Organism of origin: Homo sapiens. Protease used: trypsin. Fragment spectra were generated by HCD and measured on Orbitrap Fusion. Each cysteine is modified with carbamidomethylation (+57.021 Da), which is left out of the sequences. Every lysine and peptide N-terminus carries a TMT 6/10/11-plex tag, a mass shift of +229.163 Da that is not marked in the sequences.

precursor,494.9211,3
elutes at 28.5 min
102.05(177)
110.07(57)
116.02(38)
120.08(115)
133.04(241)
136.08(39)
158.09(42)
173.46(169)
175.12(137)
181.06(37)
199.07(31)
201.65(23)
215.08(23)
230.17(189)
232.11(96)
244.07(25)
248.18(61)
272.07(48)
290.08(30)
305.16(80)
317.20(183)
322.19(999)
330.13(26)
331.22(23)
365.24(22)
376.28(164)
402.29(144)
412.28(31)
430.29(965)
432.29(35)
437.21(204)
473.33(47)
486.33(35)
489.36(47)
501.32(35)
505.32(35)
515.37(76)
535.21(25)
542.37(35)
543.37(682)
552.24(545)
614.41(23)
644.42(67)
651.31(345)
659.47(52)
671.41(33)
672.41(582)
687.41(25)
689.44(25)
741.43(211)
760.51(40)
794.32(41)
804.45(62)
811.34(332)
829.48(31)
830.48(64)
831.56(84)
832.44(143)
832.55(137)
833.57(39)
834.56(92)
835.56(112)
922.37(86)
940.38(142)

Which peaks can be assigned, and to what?
175.12 (y1); 322.19 (y2); 437.21 (y3); 552.24 (y4); 651.31 (y5); 811.34 (y6); 940.38 (y7); 317.20 (b1); 430.29 (b2); 543.37 (b3); 672.41 (b4); 832.44 (b5); 158.09 (y1-NH3); 305.16 (y2-NH3); 535.21 (y4-NH3); 794.32 (y6-NH3); 922.37 (y7-H2O); 412.28 (b2-H2O); 402.29 (a2); 515.37 (a3); 644.42 (a4); 804.45 (a5); 272.07 (internal EC-H2O); 290.08 (internal EC); 330.13 (internal VDD); 102.05 (imm E); 120.08 (imm F); 133.04 (imm C(cam)); 230.17 (cleaved tag)

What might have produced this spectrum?
  SIIECVDDFR, 99%

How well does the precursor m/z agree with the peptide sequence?
Theory gives m/z 494.9202; the error is then +1.9 ppm.

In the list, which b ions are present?
b1, b2, b3, b4 and b5.

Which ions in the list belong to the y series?
y1, y2, y3, y4, y5, y6 and y7.